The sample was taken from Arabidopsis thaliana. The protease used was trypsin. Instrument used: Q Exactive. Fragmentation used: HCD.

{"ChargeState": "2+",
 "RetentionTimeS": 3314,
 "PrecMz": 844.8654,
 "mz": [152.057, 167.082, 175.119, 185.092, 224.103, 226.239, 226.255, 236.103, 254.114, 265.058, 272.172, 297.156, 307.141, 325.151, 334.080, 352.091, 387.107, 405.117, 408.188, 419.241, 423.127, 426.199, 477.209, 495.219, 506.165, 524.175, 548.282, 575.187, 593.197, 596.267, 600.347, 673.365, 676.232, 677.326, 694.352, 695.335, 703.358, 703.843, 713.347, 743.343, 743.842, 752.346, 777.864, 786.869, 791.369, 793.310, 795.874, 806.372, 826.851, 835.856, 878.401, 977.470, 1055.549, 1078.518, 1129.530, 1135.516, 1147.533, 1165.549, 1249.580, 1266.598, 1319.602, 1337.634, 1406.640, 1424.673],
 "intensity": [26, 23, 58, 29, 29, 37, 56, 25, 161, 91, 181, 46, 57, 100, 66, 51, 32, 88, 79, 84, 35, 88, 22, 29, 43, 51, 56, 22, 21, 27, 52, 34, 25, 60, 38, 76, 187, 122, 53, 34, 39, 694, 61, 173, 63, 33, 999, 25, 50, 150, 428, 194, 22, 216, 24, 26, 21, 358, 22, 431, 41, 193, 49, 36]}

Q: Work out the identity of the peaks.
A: 175.12: y1 +R, 272.17: y2 +P, 419.24: y3 +F, 548.28: y4 +E, 677.33: y5 +E, 791.37: y6 +N, 878.40: y7 +S, 977.47: y8 +V, 1078.52: y9 +T, 1165.55: y10 +S, 1266.60: y11 +T, 1337.63: y12 +A, 1424.67: y13 +S, 265.06: b2 +S(+79.97)P, 352.09: b3 +S, 423.13: b4 +A, 524.18: b5 +T, 1147.53: y10-H2O, 1249.58: y11-NH3, 167.08: b2-H3PO4, 254.11: b3-H3PO4, 334.08: b3-H2O, 325.15: b4-H3PO4, 405.12: b4-H2O, 426.20: b5-H3PO4, 506.17: b5-H2O, 593.20: b6-H2O, 713.35: b8-H3PO4, 793.31: b8-H2O, 795.87: p-H3PO4 2+, 835.86: p-H2O 2+, 185.09: int(PS)

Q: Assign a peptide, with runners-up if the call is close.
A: S(+79.97)PSATSTVSNEEFPR
Probability correct: 90%
Runners-up: SPS(+79.97)ATSTVSNEEFPR (5%)

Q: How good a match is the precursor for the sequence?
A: m/z calculated: 844.8618. Resulting error: +4.3 ppm.

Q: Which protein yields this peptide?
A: U-box domain-containing protein 4 (PUB4, O22193), residues 441 to 455; the same sequence is also encoded elsewhere (other genes: 2).

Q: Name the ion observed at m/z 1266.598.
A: It is y11 at m/z 1266.598: the last 11 residues (TSTVSNEEFPR), charge 1+.